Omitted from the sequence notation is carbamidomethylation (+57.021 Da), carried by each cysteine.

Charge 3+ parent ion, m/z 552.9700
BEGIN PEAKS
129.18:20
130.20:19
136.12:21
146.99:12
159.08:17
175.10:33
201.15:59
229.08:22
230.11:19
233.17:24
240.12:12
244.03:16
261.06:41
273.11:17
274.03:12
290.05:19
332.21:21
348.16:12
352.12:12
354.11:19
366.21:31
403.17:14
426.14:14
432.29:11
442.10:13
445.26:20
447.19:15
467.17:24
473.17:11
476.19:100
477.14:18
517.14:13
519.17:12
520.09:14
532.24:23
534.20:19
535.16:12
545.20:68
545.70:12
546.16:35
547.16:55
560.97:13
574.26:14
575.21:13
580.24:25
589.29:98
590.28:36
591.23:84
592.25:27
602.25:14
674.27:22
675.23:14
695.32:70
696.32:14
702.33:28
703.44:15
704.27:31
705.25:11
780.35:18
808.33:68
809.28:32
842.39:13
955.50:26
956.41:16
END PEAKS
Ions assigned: y1 at 146.99 | y2 at 261.06 | y3 at 332.21 | y4 at 445.26 | y5 at 532.24 | y6 at 589.29 | y7 at 702.33 | y7^2 at 352.12 | b2 at 229.08 | b5 at 580.24 | b6 at 695.32 | b6^2 at 348.16 | b7 at 808.33 | b8 at 955.50 | a2 at 201.15 | precursor-18^3 at 547.16 | y6 iso1 at 590.28 | b6 iso1 at 696.32 | y7 iso1 at 703.44 | b7 iso1 at 809.28 | b8 iso1 at 956.41
Peptide: DLLTHDLFLGSLANK (0.99)
Molecular formula: C75H121N19O23
Calculated mass: 1655.8883 Da
Mass error: -0.1 ppm
Cleavages seen: 11 of 14
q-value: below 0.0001
Protein match: DUF4335 domain-containing protein (Tery_2580, Q111P7)
Location: 140-154
Taxon: Trichodesmium erythraeum
Stretches of unproven order: D1-L2, L3-H5

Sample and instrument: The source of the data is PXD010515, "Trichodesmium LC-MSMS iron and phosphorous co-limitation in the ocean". The sample originates from Trichodesmium erythraeum IMS101. The peptides result from digestion with trypsin. The spectra were recorded on Orbitrap Fusion. Expect fragment mass errors of up to 0.5 m/z.